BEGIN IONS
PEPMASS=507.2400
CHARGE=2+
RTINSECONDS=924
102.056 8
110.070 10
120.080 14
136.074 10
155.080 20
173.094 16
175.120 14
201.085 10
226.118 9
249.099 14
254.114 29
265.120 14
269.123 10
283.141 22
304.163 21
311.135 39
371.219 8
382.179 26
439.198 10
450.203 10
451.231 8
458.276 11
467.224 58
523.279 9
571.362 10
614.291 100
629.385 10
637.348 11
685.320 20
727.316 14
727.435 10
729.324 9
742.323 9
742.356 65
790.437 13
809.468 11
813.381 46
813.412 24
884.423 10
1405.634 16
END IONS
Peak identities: y1+ +R = 175.12, y2+ +E = 304.16, y3+ +Y = 467.22, y4+ +F = 614.29, y5+ +A = 685.32, y6+ +G = 742.36, y7+ +A = 813.38, y8+ +A = 884.42, b2+ +EA = 201.09, y3-NH3+ = 450.20, b3-H2O+ = 254.11, b4-H2O+ = 311.14, b5-H2O+ = 382.18, a1+ = 102.06, a2+ = 173.09, int. GAFY = 439.20, immonium F = 120.08, immonium Y = 136.07
Top candidate: EAAGAFYER [probable, 90%]
Modifications: none
Precursor mass error: +4.0 ppm
Share of listed intensity explained: 65%
Bond coverage: 8 of 8
Measured neutral mass: 1012.465 Da

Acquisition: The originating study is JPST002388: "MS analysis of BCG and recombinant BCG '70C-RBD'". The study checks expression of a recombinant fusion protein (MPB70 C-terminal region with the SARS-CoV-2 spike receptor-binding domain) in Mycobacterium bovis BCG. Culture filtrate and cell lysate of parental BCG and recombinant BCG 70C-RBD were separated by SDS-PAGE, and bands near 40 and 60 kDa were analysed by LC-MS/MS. Sample conditions: organism: Mycobacterium bovis BCG; medium: Sauton medium; extract: SDS-PAGE gel band, in-gel trypsin digest. Peptides were generated by digestion with trypsin. Spectrometer: TripleTOF 5600.